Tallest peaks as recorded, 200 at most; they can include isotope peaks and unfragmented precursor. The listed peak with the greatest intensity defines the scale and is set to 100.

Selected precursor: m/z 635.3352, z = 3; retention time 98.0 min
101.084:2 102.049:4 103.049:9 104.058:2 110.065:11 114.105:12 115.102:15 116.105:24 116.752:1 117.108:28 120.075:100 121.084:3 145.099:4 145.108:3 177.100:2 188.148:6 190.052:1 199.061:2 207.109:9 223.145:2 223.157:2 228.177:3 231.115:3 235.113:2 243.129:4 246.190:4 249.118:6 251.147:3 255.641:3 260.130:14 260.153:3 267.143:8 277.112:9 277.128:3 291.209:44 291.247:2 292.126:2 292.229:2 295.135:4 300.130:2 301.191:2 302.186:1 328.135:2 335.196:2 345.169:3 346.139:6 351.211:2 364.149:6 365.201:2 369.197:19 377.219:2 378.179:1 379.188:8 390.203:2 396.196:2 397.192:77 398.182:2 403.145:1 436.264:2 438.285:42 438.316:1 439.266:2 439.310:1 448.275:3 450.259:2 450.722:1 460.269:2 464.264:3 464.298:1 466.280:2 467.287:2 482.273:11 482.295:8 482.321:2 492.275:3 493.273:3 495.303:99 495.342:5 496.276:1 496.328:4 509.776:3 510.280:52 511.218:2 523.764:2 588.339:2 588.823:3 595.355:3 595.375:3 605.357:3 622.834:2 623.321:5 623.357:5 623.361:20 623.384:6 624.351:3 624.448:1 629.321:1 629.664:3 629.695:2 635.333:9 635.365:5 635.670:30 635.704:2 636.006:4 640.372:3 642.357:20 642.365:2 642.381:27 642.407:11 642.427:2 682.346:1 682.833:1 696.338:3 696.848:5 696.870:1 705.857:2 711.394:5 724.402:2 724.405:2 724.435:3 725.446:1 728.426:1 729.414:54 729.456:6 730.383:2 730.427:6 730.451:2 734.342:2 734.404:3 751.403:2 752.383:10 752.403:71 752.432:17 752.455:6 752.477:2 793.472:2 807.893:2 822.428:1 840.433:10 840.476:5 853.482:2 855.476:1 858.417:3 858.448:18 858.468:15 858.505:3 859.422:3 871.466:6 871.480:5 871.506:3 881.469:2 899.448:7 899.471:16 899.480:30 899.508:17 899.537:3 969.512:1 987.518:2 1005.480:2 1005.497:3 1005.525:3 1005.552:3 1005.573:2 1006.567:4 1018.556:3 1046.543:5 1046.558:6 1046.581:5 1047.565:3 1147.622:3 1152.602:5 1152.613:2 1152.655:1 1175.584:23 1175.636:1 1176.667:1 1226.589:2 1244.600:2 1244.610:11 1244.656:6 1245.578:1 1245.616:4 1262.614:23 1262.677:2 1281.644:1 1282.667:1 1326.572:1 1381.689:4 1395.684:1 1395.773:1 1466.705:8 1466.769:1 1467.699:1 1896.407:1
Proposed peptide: (itraq4)-DHILEFFESFGFK(itraq4)
P(correct): 99%
PTMs: an iTRAQ 4-plex tag on the N-terminus and an iTRAQ 4-plex tag on K13 | Molecular formula: C87[13C]6H130N18[15N]2O23 | Error: +4.1 ppm | Explained intensity: 54% | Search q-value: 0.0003 | Order not fixed by the main ion series: D1-H2
Labelled peaks:
| m/z | ion |
|---|---|
| 495.303 | y_3 |
| 397.192 | b_2 |
| 752.403 | b_5 |
| 729.414 | y_5 |
| 510.280 | b_3 |
| 291.209 | y_1 |
| 438.285 | y_2 |
| 117.108 | tag reporter |
| 642.381 | y_4 |
| 116.105 | tag reporter |
| 1175.584 | b_8 |
| 1262.614 | b_9 |
| 623.361 | b_4 |
| 369.197 | a_2 |
| 858.448 | y_6 |
| 899.471 | b_6 |
| 115.102 | tag reporter |
| 114.105 | tag reporter |
| 1244.610 | b_9-H2O |
| 840.433 | y_6-H2O |
| 635.333 | p(3+) |
| 1466.705 | b_11 |
| 379.188 | b_2-H2O |
| 346.139 | internal FES-H2O |
| 364.149 | internal FES |
| 1152.602 | y_8 |
| 711.394 | y_5-H2O |
| 871.480 | a_6 |
| 1046.543 | b_7 |
| 1245.616 | b_9-H2O isotope |
| 1005.525 | y_7 |
| 629.664 | p-NH3(3+) |
| 493.273 | internal HILE |
| 605.357 | b_4-H2O |
| 696.338 | b_10-H2O(2+) |
| 734.404 | b_5-H2O |
| 255.641 | b_3(2+) |
| 145.108 | intact tag |
| 492.275 | b_3-H2O |
| 365.201 | y_5(2+) |
| 987.518 | y_7-H2O |
| 881.469 | b_6-H2O |
| 390.203 | internal LEF |
| 511.218 | internal FFES |
| 724.405 | a_5 |
| 629.321 | p-H2O(3+) |
| 1281.644 | y_9 |
| 1467.699 | b_11 isotope |

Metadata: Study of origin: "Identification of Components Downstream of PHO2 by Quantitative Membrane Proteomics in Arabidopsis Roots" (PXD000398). The sample was taken from Arabidopsis thaliana. Sample details: material: root; fraction: SCX fraction 48. The digestion used trypsin. Instrument used: TripleTOF 5600.